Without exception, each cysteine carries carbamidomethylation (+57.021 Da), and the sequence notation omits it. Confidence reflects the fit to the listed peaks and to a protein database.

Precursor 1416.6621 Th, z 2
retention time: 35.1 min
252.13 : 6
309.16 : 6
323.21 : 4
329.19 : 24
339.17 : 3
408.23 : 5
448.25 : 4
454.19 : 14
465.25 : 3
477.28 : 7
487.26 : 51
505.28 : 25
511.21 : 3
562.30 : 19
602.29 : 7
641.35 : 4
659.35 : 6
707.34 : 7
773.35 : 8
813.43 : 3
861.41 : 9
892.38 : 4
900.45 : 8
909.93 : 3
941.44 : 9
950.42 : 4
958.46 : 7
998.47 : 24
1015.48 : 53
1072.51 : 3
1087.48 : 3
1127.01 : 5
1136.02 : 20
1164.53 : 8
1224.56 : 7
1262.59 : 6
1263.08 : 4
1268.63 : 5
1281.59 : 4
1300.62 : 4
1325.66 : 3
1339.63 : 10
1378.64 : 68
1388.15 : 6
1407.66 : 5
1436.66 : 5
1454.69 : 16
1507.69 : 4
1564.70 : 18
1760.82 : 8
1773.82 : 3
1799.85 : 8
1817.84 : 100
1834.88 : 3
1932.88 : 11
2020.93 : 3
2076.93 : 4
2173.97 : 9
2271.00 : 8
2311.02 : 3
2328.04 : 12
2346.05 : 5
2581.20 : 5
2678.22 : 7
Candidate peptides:
- GPPGPVGPPGSN[Deamidated]GPVGEPGPEGPAGNDGTPGR (secure)
Modifications: deamidation on N12 | Elemental formula: C120H182N36O44 | Calculated monoisotopic mass: 2831.3111 Da | Source protein: Collagen type V alpha 2 chain (COL5A2, A0A8C0N620) | Protein's organism: Canis lupus
Fragment assignments:
y3	329.19
y5	487.26
y6	602.29
y8	773.35
y10	941.44
y11	998.47
y13	1224.56
y14	1281.59
y15	1378.64
y16	1507.69
y17	1564.70
y19	1760.82
y20	1817.84
y21	1932.88
y23	2076.93
y24	2173.97
y24++	1087.48
y25	2271.00
y25++	1136.02
y26	2328.04
y26++	1164.53
y28++	1262.59
y29	2581.20
y30	2678.22
y30++	1339.63
y31++	1388.15
b3	252.13
b4	309.16
b6	505.28
b7	562.30
b8	659.35
b10	813.43
b11	900.45
b12	1015.48
b13	1072.51
b15	1268.63
b16	1325.66
b17	1454.69
b21	1834.88
b27	2346.05
y20-H2O	1799.85
y25-H2O++	1127.01
y26-NH3	2311.02
b8-H2O	641.35
b17-H2O	1436.66
a6	477.28
p-H2O++	1407.66
internal PPGS	339.17
internal PGPVG	408.23
internal PPGPV	448.25
internal PPGSN[Deamidated]	454.19
internal PPGSN[Deamidated]G	511.21

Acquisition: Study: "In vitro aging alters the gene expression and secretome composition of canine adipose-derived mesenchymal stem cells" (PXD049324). Biological source: Canis lupus familiaris. Sample conditions: strain: adipose-derived mesenchymal stem cells; material: secretome (conditioned culture medium); health: healthy donor; medium: serum-free DMEM low glucose, 48 h; extract: TCA/deoxycholate protein precipitation, trypsin digest. The enzyme used for digestion was trypsin. Measured on Q Exactive Plus.